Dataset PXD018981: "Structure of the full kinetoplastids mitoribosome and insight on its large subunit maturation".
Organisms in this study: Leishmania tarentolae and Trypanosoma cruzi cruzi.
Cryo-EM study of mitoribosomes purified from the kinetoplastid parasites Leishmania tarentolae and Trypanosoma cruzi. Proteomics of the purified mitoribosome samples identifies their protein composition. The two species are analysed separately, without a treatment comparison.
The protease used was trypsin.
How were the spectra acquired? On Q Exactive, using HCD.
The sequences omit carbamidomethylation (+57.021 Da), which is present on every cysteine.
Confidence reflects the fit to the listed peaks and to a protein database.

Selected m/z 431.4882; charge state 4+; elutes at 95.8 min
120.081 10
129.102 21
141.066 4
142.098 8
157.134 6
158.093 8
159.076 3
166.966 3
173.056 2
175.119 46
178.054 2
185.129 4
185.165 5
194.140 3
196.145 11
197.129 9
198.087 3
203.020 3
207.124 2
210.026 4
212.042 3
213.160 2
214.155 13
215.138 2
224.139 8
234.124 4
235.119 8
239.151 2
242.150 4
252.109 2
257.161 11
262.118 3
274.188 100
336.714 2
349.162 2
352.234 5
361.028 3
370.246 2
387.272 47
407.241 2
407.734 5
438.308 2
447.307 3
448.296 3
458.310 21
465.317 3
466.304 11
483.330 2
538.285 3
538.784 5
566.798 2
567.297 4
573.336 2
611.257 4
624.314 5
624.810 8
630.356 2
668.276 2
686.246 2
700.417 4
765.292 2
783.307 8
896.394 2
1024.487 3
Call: QLKLPHNFDGDALVR
ID confidence: firm, 99%
Mods: none
Molecular formula: C77H123N23O22
Explained intensity: 78%
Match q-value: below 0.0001
Source protein: DUF4460 domain-containing protein (LtaPh_2619800, A0A640KJ79)
Precursor neutral mass: 1721.924 Da
Ions assigned: 274.188 y(2), 387.272 y(3), 175.119 y(1), 458.310 y(4), 214.155 a(2), 466.304 b(4)-NH3, 257.161 y(2)-NH3, 120.081 imm(F), 624.810 b(11)-NH3++, 224.139 b(2)-H2O, 158.093 y(1)-NH3, 235.119 internal PH, 157.134 internal AL-CO, 185.165 internal LV-CO, 624.314 b(11)-H2O++, 407.734 b(7)-NH3++, 538.784 b(9)-NH3++, 352.234 b(3)-H2O, 185.129 internal AL, 611.257 internal PHNFD, 242.150 b(2), 234.124 internal NF-CO, 700.417 b(6)-NH3, 567.297 b(10)-NH3++, 194.140 y(3)++, 465.317 b(4)-H2O, 538.285 b(9)-H2O++, 262.118 internal NF, 573.336 y(5), 483.330 b(4), 407.241 b(7)-H2O++, 566.798 b(10)-H2O++, 349.162 internal PHN, 370.246 b(3), 668.276 internal PHNFDG, 173.056 internal DG, 252.109 internal HN, 207.124 internal PH-CO, 213.160 internal LV, 630.356 y(6)